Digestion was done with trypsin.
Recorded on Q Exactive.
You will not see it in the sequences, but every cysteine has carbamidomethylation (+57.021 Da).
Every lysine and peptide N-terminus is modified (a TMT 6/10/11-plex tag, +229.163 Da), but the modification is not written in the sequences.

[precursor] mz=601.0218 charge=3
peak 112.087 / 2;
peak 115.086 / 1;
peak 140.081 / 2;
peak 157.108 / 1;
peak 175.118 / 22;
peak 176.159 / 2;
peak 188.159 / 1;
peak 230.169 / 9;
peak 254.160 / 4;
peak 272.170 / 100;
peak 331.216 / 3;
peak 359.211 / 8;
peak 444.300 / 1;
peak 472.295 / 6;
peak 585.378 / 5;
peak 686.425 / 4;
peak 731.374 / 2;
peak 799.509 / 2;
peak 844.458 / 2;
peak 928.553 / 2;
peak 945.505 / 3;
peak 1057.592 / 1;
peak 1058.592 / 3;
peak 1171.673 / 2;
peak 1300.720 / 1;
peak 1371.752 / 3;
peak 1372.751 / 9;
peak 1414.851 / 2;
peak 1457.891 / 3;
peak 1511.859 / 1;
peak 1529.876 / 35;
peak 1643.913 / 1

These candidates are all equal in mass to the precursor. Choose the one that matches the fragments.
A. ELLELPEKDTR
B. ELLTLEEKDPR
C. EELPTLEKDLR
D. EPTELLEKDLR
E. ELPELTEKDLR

B: ELLTLEEKDPR.

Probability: 99%
Annotation: y1 +R (175.118); y2 +P (272.170); b1 +E (359.211); b2 +L (472.295); b3 +L (585.378); b4 +T (686.425); b5 +L (799.509); b6 +E (928.553); b7 +E (1057.592); b8 +K (1414.851); b9 +D (1529.876); y1-H2O (157.108); y2-H2O (254.160); b9-H2O (1511.859); a1 (331.216); a2 (444.300); internal EEKD (731.374); imm. R-NH3 (112.087); intact tag (230.169)